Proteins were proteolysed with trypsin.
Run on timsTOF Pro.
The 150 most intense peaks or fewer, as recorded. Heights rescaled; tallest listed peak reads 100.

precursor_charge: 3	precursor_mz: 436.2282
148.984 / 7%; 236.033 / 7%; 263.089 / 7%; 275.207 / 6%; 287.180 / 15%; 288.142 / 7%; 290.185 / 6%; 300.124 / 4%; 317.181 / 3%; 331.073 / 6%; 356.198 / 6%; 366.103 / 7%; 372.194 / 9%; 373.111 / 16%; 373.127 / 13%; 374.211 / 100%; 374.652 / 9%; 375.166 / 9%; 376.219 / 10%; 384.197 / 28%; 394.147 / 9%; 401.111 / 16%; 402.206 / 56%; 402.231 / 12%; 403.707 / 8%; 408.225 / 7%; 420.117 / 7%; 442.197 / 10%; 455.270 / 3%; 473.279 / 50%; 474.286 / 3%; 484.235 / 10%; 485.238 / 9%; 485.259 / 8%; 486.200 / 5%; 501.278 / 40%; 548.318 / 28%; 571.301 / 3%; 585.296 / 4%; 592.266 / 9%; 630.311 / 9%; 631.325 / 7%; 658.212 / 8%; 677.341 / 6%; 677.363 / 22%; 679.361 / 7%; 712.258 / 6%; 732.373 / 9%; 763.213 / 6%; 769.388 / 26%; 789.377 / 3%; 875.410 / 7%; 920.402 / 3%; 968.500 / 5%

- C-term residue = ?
  That is lysine (K).

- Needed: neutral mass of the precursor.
  It comes to 1305.663 Da, via (m/z − 1.00728) × 3.

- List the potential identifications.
  RASSVEEC(cam)IKK - 98%

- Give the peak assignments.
  y2 275.207, a3 287.180, a4 374.211, b4-H2O 384.197, b4 402.206, y6^2+ 403.707, a5 473.279, a5 M+1 474.286, b5 501.278, y4 548.318, b6 630.311, y5 677.363, y6-NH3 789.377

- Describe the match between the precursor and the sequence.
  Error in ppm: -6.4 (calculated m/z 436.2310).

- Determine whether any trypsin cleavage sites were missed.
  2, after R1 and K10.